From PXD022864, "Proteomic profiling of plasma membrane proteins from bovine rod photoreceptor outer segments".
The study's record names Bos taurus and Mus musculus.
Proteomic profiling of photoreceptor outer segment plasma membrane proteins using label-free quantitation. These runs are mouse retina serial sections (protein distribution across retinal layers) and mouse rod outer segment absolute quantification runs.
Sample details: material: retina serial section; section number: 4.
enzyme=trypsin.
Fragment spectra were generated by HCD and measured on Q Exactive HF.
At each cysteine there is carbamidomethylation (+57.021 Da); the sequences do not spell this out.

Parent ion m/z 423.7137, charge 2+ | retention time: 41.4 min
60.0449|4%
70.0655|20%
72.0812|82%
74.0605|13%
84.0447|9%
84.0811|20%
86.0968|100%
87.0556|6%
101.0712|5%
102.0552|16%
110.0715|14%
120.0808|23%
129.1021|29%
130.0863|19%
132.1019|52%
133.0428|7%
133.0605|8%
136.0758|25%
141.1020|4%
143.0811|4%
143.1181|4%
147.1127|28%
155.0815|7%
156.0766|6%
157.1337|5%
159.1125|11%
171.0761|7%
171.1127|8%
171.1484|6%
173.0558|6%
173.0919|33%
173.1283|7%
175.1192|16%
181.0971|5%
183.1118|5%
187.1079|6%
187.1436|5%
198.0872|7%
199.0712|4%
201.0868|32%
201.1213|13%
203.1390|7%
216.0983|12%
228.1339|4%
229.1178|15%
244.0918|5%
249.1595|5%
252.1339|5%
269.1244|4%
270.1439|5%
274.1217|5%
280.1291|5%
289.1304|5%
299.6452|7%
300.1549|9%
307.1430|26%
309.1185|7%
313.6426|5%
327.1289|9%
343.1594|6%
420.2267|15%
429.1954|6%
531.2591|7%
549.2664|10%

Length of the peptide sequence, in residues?
Number of residues: 8.

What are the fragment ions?
* 132.1019 = y1
* 203.1390 = y2
* 201.0868 = b2
* 300.1549 = b3
* 429.1954 = b4
* 173.0919 = a2
* 343.1594 = int VEN
* 72.0812 = imm V
* 74.0605 = imm T
* 84.0447 = imm E-H2O
* 86.0968 = imm L/I
* 87.0556 = imm N
* 102.0552 = imm E

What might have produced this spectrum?
* AEVENTAL [95%]

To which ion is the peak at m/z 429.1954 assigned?
m/z 429.1954 represents b4, namely the first 4 residues (AEVE), charge 1+.

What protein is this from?
Retinaldehyde-binding protein 1 (Rlbp1, Q9Z275, Mus musculus), residues 310 to 317.